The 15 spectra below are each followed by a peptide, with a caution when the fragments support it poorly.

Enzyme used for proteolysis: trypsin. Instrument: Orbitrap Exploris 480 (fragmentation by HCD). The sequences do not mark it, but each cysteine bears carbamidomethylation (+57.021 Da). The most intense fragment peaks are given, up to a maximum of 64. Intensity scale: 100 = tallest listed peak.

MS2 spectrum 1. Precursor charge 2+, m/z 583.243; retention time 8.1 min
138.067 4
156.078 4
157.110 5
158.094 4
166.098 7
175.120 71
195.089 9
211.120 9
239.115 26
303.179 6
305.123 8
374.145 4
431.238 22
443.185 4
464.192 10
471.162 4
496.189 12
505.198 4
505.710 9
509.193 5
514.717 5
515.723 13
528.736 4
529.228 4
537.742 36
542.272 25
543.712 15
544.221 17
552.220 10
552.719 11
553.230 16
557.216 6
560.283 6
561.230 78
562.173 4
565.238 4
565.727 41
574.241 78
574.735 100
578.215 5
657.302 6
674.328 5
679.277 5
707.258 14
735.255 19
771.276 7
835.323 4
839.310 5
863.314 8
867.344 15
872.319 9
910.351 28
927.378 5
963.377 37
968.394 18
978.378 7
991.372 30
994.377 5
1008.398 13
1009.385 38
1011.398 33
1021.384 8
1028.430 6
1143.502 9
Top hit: no confident match

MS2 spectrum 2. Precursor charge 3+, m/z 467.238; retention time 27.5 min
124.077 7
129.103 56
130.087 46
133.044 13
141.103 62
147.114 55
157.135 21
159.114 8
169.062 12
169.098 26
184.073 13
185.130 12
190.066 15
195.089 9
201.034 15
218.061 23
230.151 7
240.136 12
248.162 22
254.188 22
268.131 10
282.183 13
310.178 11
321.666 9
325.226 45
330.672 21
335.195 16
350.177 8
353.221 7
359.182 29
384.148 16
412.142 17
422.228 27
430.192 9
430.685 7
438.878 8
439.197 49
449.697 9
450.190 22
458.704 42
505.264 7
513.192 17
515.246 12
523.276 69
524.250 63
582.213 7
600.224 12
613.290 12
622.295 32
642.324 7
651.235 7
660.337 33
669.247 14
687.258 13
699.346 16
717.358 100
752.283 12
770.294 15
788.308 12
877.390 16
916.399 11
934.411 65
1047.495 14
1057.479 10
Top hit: ALS(-h2o)VLGCGHTSSTK
Match confidence: 85%
Fragment ions: 717.358: y7; 523.276: y5; 934.411: y9; 524.250: y10^2; 141.103: int(S(-h2o)V-CO); 129.103: y1-H2O; 147.114: y1; 439.197: y8^2; 130.087: y1-NH3; 325.226: a4; 458.704: y9-H2O^2; 660.337: y6; 359.182: y7^2; 422.228: y4; 169.098: int(S(-h2o)V); 218.061: int(GC); 248.162: y2; 330.672: y6^2; 157.135: a2; 412.142: int(GCGH); 699.346: y7-H2O; 335.195: y3; 877.390: y8; 190.066: int(GC-CO); 1047.495: y10; 282.183: int(LS(-h2o)V); 133.044: immonium C(cam); 185.130: b2; 515.246: y10-H2O^2; 916.399: y9-H2O; 321.666: y6-H2O^2; 195.089: int(GH); 430.192: y8-H2O^2; 350.177: y7-H2O^2; 230.151: y2-H2O; 353.221: b4; 430.685: y8-NH3^2; 642.324: y6-H2O; 505.264: y5-H2O

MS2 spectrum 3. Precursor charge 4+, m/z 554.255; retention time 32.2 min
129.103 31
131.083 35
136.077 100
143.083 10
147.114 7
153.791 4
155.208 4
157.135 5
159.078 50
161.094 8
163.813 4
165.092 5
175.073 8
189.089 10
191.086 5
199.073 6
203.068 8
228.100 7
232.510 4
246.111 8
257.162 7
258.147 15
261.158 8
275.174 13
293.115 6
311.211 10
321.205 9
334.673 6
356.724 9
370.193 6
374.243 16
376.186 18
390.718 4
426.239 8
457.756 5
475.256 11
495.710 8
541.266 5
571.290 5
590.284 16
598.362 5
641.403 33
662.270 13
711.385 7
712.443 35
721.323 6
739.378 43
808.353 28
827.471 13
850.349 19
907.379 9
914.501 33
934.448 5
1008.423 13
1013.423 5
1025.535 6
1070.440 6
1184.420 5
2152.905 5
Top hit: TGSTSSKEDDYESDAAT(-h2o)IVQK
Match confidence: 85%
Fragment ions: 136.077: immonium Y; 159.078: b2; 131.083: a2; 712.443: y7; 641.403: y6; 914.501: y9; 129.103: y1-H2O; 374.243: y3; 258.147: y2-NH3; 827.471: y8; 275.174: y2; 1008.423: b10; 189.089: int(ST); 143.083: int(AA); 356.724: y7^2; 321.205: y6^2; 161.094: int(ST-CO); 246.111: b3; 203.068: int(SD); 175.073: int(SS); 495.710: b10-H2O^2; 257.162: y2-H2O; 147.114: y1; 228.100: b3-H2O; 1025.535: y10-H2O; 293.115: int(YE); 457.756: y9^2; 934.448: y17^2

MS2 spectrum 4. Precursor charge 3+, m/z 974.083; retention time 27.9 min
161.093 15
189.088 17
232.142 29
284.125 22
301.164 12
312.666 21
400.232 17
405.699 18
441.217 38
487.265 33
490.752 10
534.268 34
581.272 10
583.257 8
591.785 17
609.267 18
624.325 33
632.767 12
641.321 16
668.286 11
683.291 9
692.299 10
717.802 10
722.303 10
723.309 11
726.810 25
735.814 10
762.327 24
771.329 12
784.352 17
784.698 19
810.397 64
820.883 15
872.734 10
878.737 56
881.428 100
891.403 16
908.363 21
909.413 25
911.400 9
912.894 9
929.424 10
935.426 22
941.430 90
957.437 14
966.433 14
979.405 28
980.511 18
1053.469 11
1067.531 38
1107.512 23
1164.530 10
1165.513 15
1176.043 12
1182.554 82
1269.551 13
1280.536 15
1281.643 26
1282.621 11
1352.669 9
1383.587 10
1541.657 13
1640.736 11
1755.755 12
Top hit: TSPADHGGSVGSESGGSAVDSVAGEHSVS(ph)GR
Match confidence: 98%
Fragment ions: 881.428: y9-H3PO4; 941.430: precursor-H3PO4^3; 1182.554: y12-H3PO4; 810.397: y8-H3PO4; 1067.531: y11-H3PO4; 441.217: y9-H3PO4^2; 534.268: y11-H3PO4^2; 624.325: y6-H3PO4; 487.265: y5-H3PO4; 232.142: y2; 979.405: y9; 726.810: b17-H2O^2; 909.413: b10; 762.327: b18-H2O^2; 1107.512: y25-H3PO4^2; 284.125: int(PAD); 908.363: y8; 312.666: y6-H3PO4^2; 609.267: b6; 405.699: y8-H3PO4^2; 591.785: y12-H3PO4^2; 189.088: b2; 400.232: y4-H3PO4; 891.403: b10-H2O; 641.321: y13-H3PO4^2; 1280.536: y12; 161.093: a2; 820.883: y18-H3PO4^2; 1165.513: y11; 957.437: y21-H3PO4^2; 966.433: b11; 1541.657: b18; 1269.551: b14; 771.329: b18^2; 1755.755: b20; 1176.043: y26-H3PO4^2; 301.164: y3-H3PO4; 723.309: b8; 1640.736: b19; 1053.469: b12; 735.814: b17^2; 722.303: y6; 1383.587: b16; 490.752: y10-H3PO4^2; 692.299: b16^2; 581.272: a6; 911.400: y29^3; 1352.669: y14-H3PO4; 912.894: b21-H2O^2; 683.291: b16-H2O^2; 583.257: y11^2

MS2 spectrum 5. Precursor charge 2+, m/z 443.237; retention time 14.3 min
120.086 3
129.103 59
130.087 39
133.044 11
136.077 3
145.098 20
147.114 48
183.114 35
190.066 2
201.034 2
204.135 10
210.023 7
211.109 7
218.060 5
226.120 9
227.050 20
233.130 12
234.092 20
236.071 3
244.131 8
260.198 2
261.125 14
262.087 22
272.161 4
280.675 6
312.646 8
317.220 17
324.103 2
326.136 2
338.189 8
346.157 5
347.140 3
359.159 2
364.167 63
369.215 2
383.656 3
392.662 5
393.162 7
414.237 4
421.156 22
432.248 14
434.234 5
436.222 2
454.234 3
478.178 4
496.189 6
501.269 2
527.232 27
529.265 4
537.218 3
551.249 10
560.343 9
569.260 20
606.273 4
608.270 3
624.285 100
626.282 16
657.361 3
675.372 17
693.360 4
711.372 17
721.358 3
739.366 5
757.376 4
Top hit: (pyro)-EVDKDGLK
Match confidence: 65%
Fragment ions: 129.103: y1-H2O; 147.114: y1; 130.087: y1-NH3; 183.114: a2; 569.260: b5; 675.372: y6; 711.372: a7; 317.220: y3; 626.282: b6; 432.248: y4; 551.249: b5-H2O; 560.343: y5; 338.189: y6^2; 211.109: b2; 280.675: y5^2; 739.366: b7; 434.234: precursor-H2O^2; 272.161: y5-NH3^2; 414.237: y4-H2O; 721.358: b7-H2O; 657.361: y6-H2O; 454.234: b4; 608.270: b6-H2O; 260.198: y2; 326.136: b3; 359.159: int(DKD); 436.222: b4-H2O

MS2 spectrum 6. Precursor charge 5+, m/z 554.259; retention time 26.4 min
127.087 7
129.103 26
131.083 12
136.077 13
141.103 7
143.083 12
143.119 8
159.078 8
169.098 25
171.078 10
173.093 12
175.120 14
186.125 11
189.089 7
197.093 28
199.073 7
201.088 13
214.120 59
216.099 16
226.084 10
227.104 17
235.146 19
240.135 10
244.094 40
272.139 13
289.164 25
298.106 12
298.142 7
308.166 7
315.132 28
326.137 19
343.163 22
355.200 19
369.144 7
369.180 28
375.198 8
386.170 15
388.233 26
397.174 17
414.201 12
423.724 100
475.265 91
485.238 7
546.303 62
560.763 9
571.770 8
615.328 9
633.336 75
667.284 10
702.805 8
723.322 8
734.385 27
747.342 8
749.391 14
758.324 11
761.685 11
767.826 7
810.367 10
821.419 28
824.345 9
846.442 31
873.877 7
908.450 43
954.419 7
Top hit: VNEAAPEKPQDDSGTAGGISSTSASVNR, carrying a sodium ion in place of a proton (+21.982 Da) at an undetermined site
Match confidence: 90%
Fragment ions: 475.265: y4; 633.336: y6; 546.303: y5; 214.120: b2; 908.450: y9; 244.094: int(NE); 315.132: int(NEA); 821.419: y8; 369.180: int(EAAP); 197.093: b2-NH3; 734.385: y7; 388.233: y3; 169.098: int(AP); 289.164: y2; 343.163: b3; 326.137: b3-NH3; 355.200: int(PEK); 397.174: b4-NH3; 227.104: int(PE); 216.099: int(NE-CO); 386.170: int(NEAA); 175.120: y1; 201.088: int(EA); 272.139: y2-NH3; 173.093: int(TA); 414.201: b4; 131.083: int(GT-CO); 143.083: int(AA); 761.685: y23^3; 186.125: a2; 240.135: int(AAP); 226.084: int(NE-H2O); 171.078: int(ST-H2O); 615.328: y6-H2O; 159.078: int(GT); 485.238: b5; 308.166: y6-H2O^2; 298.142: int(APE); 141.103: int(AP-CO); 189.089: int(ST)

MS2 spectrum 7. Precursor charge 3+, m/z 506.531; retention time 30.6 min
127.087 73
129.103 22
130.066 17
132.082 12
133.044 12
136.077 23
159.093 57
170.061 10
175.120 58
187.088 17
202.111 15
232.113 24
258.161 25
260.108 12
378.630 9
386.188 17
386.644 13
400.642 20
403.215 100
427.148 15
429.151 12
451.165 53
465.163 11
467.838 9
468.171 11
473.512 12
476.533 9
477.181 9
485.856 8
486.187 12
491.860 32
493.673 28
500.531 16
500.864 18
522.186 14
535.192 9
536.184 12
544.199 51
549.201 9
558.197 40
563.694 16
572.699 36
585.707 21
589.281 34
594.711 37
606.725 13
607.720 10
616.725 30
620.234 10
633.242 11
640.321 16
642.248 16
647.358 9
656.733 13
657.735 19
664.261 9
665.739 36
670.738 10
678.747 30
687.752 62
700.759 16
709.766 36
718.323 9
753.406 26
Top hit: VWCTTNEGEPMR, carrying a calcium ion in place of two protons (+37.947 Da) at an undetermined site
Match confidence: 90%
Fragment ions: 403.215: y3; 175.120: y1; 159.093: immonium W; 709.766: y11^2; 589.281: y5; 616.725: y10^2; 258.161: a2; 500.864: precursor-NH3^3; 386.188: y3-NH3; 500.531: precursor-H2O^3; 700.759: y11-H2O^2; 202.111: y3^2; 427.148: y7-NH3^2; 486.187: y8^2; 473.512: y11^3; 133.044: immonium C(cam); 607.720: y10-H2O^2; 477.181: y8-H2O^2

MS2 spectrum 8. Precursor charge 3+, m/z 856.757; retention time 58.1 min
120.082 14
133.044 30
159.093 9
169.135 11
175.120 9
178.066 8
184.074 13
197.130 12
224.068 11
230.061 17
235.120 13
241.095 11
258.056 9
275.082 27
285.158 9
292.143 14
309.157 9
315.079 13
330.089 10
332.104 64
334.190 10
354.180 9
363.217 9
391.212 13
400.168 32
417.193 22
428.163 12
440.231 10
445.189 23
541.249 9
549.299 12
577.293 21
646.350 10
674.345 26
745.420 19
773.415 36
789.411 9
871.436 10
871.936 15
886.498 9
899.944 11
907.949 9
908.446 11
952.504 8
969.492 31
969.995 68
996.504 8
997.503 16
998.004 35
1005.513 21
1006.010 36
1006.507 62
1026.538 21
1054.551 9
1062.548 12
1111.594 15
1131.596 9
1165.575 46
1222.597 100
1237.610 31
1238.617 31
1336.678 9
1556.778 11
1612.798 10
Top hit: CNGLLPVW(ox)GPHVPESAFATCLAR
Match confidence: 25%
Competing matches: CNGLLP(ox)VWGPHVPESAFATCLAR 10%
The fragments leave the site open.
Fragment ions (first sequence): 1222.597: y11; 332.104: b3; 1006.507: y18^2 M+1; 1006.010: y18^2; 998.004: y18-NH3^2 M+1; 133.044: a1; 275.082: b2; 445.189: b4; 417.193: a4; 997.503: y18-NH3^2; 120.082: immonium F; 292.143: int(GPH); 391.212: int(GPHV); 315.079: b3-NH3; 428.163: b4-NH3; 1062.548: y19^2; 908.446: y16^2 M+1; 1612.798: y15; 334.190: int(PHV); 907.949: y16^2; 258.056: b2-NH3; 541.249: b5-NH3; 175.120: y1; 285.158: int(NGL); 159.093: immonium W; 996.504: y9

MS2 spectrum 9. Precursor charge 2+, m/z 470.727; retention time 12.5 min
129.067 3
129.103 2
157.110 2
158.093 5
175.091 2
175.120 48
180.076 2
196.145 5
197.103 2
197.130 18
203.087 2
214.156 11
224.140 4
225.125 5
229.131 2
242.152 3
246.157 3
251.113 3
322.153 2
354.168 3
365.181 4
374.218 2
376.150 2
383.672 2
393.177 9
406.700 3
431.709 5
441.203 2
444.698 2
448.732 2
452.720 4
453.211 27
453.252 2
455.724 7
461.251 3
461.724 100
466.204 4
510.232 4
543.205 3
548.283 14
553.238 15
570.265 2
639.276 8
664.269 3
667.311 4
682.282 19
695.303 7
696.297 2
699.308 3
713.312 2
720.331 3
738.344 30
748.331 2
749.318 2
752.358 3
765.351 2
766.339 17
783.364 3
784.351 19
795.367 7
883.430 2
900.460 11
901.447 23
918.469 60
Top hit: QLESSQAR with a sodium ion in place of a proton (+21.982 Da); the site is not settled
Match confidence: 90%
Fragment ions: 461.724: precursor-H2O^2; 175.120: y1; 738.344: a7; 682.282: y6-NH3; 766.339: b7; 548.283: y5; 214.156: a2; 393.177: b3; 695.303: b6; 795.367: y7-NH3; 158.093: y1-NH3; 225.125: b2-NH3; 224.140: b2-H2O; 365.181: a3; 667.311: a6; 699.308: y6; 406.700: y7^2; 246.157: y2; 461.251: y4; 242.152: b2; 157.110: y1-H2O; 748.331: b7-H2O; 376.150: b3-NH3; 229.131: y2-NH3; 749.318: b7-NH3; 374.218: y3

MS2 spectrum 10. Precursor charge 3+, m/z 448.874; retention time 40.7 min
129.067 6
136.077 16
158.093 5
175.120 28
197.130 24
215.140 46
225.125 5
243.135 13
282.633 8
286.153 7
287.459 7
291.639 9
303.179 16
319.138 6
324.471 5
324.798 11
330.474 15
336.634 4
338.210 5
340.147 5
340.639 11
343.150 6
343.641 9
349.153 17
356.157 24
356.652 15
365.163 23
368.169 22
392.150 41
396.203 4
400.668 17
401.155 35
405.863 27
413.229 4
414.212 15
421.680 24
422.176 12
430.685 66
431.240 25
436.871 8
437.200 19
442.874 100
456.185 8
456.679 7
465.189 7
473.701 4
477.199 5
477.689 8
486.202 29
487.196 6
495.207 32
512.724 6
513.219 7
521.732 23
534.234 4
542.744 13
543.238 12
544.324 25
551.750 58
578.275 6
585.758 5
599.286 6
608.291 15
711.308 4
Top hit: none found

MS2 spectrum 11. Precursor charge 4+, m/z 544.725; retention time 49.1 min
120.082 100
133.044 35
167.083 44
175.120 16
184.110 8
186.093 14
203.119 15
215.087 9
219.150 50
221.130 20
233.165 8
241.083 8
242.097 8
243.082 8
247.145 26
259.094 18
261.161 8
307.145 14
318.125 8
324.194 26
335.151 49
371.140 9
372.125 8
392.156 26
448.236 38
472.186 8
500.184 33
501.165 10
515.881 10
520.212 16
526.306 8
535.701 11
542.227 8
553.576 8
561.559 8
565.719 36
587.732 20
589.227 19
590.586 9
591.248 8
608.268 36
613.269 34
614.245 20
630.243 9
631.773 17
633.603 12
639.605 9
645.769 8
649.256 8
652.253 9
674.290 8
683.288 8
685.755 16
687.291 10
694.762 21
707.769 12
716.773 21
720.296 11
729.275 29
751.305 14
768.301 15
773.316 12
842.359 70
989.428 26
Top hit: QMEELIEEPGLTCCICR plus a calcium ion in place of two protons (+37.947 Da), site not determined
Match confidence: 90%
Fragment ions: 335.151: y2; 448.236: y3; 608.268: y4; 133.044: immonium C(cam); 613.269: b5-H2O; 500.184: b4-H2O; 716.773: y11^2; 175.120: y1; 768.301: y5; 773.316: y12^2; 707.769: y11-H2O^2; 501.165: b4-NH3; 371.140: b3-H2O; 652.253: y10^2; 242.097: b2-H2O; 372.125: b3-NH3; 318.125: y2-NH3; 243.082: b2-NH3

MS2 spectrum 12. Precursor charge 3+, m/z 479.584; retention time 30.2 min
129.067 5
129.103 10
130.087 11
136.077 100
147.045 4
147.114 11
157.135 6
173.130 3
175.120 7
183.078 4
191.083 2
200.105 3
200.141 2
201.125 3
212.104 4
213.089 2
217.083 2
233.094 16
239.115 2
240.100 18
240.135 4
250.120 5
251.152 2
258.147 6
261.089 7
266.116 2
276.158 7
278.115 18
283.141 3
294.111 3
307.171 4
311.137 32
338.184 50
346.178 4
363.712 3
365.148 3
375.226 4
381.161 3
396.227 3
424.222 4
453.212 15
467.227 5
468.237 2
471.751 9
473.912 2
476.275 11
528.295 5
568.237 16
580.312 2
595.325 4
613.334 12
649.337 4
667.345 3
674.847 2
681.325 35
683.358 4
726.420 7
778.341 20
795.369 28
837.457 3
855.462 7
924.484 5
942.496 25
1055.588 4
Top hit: AQQ(-nh3)ALSELHTVEK
Match confidence: 60%
Competing matches: AQ(-nh3)QALSELHTVEK 10%
The fragments leave the site open.
Fragment ions (first sequence): 338.184: int(HTV); 311.137: b3; 942.496: y8; 613.334: y5; 147.114: y1; 130.087: y1-NH3; 476.275: y4; 129.103: y1-H2O; 471.751: y8^2; 726.420: y6; 276.158: y2; 855.462: y7; 258.147: y2-H2O; 467.227: int(SELH); 528.295: y9^2; 924.484: y8-H2O; 595.325: y5-H2O; 183.078: b2-NH3; 424.222: int(QQ(-nh3)AL); 375.226: y3; 307.171: y5^2; 1055.588: y9; 683.358: y12^2; 200.105: b2; 363.712: y6^2; 283.141: a3; 294.111: b3-NH3; 837.457: y7-H2O; 365.148: b4-NH3; 674.847: y12-NH3^2; 473.912: precursor-NH3^3

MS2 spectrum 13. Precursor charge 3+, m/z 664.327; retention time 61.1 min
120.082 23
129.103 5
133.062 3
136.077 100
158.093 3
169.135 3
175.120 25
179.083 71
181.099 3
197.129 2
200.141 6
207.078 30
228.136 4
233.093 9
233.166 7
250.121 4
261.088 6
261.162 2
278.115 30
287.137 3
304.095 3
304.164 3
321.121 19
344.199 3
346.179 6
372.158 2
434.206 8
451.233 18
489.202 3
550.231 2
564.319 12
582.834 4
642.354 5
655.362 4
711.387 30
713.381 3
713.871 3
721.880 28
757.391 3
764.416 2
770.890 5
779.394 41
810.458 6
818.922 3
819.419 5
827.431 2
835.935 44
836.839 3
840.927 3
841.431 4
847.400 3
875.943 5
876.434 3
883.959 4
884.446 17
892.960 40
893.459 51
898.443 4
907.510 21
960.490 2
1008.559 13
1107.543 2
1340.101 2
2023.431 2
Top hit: (carb)-YNLDDYRTPVFIFER
Match confidence: 85%
Fragment ions: 136.077: immonium Y; 179.083: a1; 893.459: y14^2 M+1; 835.935: y13^2; 779.394: y12^2; 892.960: y14^2; 207.078: b1; 711.387: y5; 721.880: y11^2; 175.120: y1; 120.082: immonium F; 907.510: y7; 321.121: b2; 451.233: y3; 884.446: y14-NH3^2; 1008.559: y8; 564.319: y4; 434.206: b3; 233.166: int(FI-CO); 200.141: int(NL-CO); 810.458: y6; 228.136: int(NL); 582.834: y9^2; 655.362: y10-H2O^2; 883.959: y14-H2O^2; 287.137: y2-NH3; 304.095: b2-NH3; 304.164: y2; 169.135: int(PV-CO); 344.199: int(PVF); 158.093: y1-NH3; 261.162: int(FI); 550.231: int(DDYR); 827.431: y13-NH3^2; 197.129: int(PV)

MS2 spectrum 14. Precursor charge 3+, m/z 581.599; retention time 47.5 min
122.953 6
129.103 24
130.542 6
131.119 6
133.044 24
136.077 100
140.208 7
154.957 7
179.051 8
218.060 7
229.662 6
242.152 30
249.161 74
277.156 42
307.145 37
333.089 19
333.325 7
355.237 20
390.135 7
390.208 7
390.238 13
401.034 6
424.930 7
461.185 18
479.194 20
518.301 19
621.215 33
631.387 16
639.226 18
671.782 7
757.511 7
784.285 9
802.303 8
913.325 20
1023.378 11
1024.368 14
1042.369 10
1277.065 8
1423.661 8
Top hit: none found

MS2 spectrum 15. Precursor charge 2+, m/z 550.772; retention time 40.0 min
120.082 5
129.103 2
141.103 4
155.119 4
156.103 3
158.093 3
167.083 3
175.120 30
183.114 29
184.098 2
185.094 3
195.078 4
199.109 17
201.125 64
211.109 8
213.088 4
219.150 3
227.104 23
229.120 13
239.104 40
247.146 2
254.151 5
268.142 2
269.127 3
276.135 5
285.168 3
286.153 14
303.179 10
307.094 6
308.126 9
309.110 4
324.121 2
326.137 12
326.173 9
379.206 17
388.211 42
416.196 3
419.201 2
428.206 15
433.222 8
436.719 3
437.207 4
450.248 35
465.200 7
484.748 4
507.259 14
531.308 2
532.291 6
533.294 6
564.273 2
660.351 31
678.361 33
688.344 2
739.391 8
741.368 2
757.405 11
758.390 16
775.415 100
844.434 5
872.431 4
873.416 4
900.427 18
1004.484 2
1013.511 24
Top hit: DLD(-h2o)PEVFQR
Match confidence: 85%
Fragment ions: 775.415: y6; 201.125: a2; 388.211: y6^2; 450.248: y3; 678.361: y5; 660.351: y5-H2O; 175.120: y1; 227.104: int(PE); 379.206: y6-H2O^2; 199.109: int(PE-CO); 758.390: y6-NH3; 428.206: y7-NH3^2; 286.153: y2-NH3; 229.120: b2; 326.137: b3; 757.405: y6-H2O; 303.179: y2; 326.173: int(PEV); 308.126: b3-H2O; 211.109: b2-H2O; 433.222: y3-NH3; 532.291: y4-NH3; 120.082: immonium F; 276.135: int(FQ); 437.207: int(LD(-h2o)PE); 872.431: y7; 484.748: y8-NH3^2; 195.078: int(D(-h2o)P); 436.719: y7^2; 167.083: int(D(-h2o)P-CO); 158.093: y1-NH3; 285.168: y2-H2O; 219.150: int(VF-CO); 531.308: y4-H2O; 247.146: int(VF); 324.121: int(D(-h2o)PE)